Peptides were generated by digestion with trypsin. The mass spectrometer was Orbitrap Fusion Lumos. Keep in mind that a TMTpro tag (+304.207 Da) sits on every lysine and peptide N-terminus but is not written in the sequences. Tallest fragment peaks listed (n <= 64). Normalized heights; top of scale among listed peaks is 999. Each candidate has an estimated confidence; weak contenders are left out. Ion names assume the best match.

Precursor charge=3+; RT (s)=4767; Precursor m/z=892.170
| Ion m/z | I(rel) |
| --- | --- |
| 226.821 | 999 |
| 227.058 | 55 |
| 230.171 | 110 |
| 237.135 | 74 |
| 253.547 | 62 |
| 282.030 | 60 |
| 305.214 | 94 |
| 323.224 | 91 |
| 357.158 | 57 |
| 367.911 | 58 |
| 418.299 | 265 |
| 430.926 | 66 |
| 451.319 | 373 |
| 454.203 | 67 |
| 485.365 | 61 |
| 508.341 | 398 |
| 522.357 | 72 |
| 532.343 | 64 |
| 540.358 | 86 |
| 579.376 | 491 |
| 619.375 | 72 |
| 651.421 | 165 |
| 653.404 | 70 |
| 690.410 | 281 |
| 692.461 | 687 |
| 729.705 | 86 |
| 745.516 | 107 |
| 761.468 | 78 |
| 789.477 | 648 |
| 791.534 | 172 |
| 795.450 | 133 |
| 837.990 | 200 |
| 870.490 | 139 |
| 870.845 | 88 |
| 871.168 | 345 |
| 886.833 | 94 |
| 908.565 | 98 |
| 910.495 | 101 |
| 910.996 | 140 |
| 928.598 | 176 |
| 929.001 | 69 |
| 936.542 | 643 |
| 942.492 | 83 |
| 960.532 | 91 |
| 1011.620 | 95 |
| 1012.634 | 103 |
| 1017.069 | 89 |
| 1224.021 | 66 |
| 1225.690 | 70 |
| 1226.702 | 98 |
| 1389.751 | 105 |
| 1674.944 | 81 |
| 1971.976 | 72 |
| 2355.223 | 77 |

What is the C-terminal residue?
Lysine, i.e. K.

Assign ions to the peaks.
451.319 → y1 +K
508.341 → y2 +G
579.376 → y3 +A
692.461 → y4 +I
791.534 → y5 +V
928.598 → y6 +H
418.299 → b1 +L
532.343 → b2 +N
619.375 → b3 +S
690.410 → b4 +A
789.477 → b5 +V
936.542 → b6 +F
1389.751 → b12
942.492 → b16++
237.135 → internal-HV
454.203 → internal-PGGQGG
305.214 → tag ion

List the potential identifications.
LNSAVFPGGQGGPLM(ox)HVIAGK
Probability: 0.99

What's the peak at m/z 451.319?
m/z 451.319, ion y1, the last residue (K), charge 1+.

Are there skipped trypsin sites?
No missed cleavages.

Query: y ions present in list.
y1, y2, y3, y4, y5 and y6.